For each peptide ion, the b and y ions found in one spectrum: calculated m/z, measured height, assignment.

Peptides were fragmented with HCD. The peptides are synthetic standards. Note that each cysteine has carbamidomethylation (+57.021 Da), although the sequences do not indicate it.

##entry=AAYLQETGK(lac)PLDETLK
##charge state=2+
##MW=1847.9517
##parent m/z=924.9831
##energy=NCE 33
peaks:
143.081 3% [b2]
147.113 9% [y1]
260.197 5% [y2]
306.145 55% [b3]
361.245 8% [y3]
419.229 10% [b4]
490.287 13% [y4]
547.287 3% [b5]
605.314 12% [y5]
676.330 3% [b6]
718.398 2% [y6]
777.378 2% [b7]
795.388 2% [b14(2+)]
815.451 100% [y7]
834.399 1% [b8]
1015.567 9% [y8]
1072.589 27% [y9]
1173.636 32% [y10]
1302.679 25% [y11]
1430.737 9% [y12]
1543.821 5% [y13]

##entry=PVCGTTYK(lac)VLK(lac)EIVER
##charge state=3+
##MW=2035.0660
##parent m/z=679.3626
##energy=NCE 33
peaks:
175.119 39% [y1]
197.128 6% [b2]
304.162 21% [y2]
403.230 28% [y3]
414.181 13% [b4]
423.240 7% [y6(2+)]
479.782 10% [y7(2+)]
516.314 36% [y4]
645.357 73% [y5]
845.473 91% [y6]
958.557 100% [y7]
1057.625 57% [y8]
1257.741 9% [y9]

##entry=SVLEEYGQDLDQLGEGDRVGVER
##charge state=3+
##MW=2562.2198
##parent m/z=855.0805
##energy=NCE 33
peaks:
175.119 26% [y1]
187.108 43% [b2]
300.192 15% [b3]
358.214 5% [y6(2+)]
429.234 9% [b4]
444.238 5% [y8(2+)]
460.251 2% [y4]
537.270 9% [y10(2+)]
558.277 5% [b5]
559.320 6% [y5]
593.812 4% [y11(2+)]
657.842 63% [y12(2+)]
715.355 15% [y13(2+)]
715.421 9% [y6]
771.897 52% [y14(2+)]
829.411 21% [y15(2+)]
887.469 4% [y8]
893.440 15% [y16(2+)]
921.951 100% [y17(2+)]
1003.482 89% [y18(2+)]
1068.004 55% [y19(2+)]
1132.525 40% [y20(2+)]
1189.067 32% [y21(2+)]
1314.676 4% [y12]

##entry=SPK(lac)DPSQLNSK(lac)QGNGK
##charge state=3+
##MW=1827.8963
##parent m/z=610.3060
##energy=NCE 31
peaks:
147.113 48% [y1]
185.092 29% [b2]
204.134 26% [y2]
252.132 5% [y5(2+)]
299.148 5% [b5(2+)]
318.177 15% [y3]
342.664 36% [b6(2+)]
352.190 4% [y6(2+)]
375.199 60% [y4]
385.208 13% [b3]
452.728 14% [y8(2+)]
500.235 78% [b4]
503.257 43% [y5]
573.299 13% [y10(2+)]
597.288 11% [b5]
665.341 2% [y12(2+)]
684.320 26% [b6]
703.373 8% [y6]
790.405 79% [y7]
812.378 100% [b7]
813.392 22% [b14(2+)]
904.448 78% [y8]
925.463 17% [b8]
1017.532 1% [y9]
1126.537 13% [b10]